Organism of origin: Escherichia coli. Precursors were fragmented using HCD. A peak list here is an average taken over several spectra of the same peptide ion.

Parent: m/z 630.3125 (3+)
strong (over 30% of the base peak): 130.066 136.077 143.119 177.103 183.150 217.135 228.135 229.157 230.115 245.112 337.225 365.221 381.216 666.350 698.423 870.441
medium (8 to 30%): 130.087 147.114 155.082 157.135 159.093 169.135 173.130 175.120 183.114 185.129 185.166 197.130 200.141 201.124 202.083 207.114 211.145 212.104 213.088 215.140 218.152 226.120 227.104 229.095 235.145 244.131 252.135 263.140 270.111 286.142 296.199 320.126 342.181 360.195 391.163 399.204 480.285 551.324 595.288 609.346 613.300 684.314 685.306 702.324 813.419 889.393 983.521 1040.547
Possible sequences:
  LNNSWSFGLGFDAVYAK	confident, 99%
Bonds covered: 13 of 16; Residues whose order the peaks leave open: L1-N2, S4-S6
Peak annotations:
y1-NH3 130.087
Imm-Y 136.077
y1 147.114
Imm-W 159.093
a2 200.141
y2-NH3 201.124
internal-NS 202.083
y2 218.152
b2 228.135
internal-NN 229.095
internal-VY-CO 235.145
internal-VY 263.140
internal-DAV 286.142
internal-GFD 320.126
b3 342.181
y3 381.216
internal-GFDA 391.163
y4 480.285
y5 551.324
y6 666.350
b6-H2O 684.314
b6-H2O iso1 685.306
b6 702.324
y7 813.419
y8 870.441
b8-NH3 889.393
y9 983.521
y10 1040.547